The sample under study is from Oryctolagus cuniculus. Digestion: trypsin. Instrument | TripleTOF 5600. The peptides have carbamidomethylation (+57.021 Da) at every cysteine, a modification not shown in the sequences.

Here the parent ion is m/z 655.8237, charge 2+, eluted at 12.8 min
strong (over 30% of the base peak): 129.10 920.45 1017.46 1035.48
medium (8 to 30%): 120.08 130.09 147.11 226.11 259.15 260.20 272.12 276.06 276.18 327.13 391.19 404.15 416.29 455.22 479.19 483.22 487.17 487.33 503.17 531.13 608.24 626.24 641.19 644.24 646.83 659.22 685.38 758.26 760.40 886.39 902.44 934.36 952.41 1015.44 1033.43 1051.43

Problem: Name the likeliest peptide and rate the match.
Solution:
1) FKDCGSEAGVIK	99%

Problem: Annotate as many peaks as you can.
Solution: 120.08 = imm F, 129.10 = y1-H2O, 130.09 = y1-NH3, 147.11 = y1, 259.15 = b2-NH3, 260.20 = y2, 276.18 = b2, 391.19 = b3, 404.15 = b7-NH3++, 416.29 = y4, 487.33 = y5, 608.24 = b5, 646.83 = precursor-H2O++, 685.38 = y7-H2O, 902.44 = y9-H2O, 920.45 = y9, 934.36 = b9-H2O, 1017.46 = y10-H2O, 1033.43 = b10-H2O, 1035.48 = y10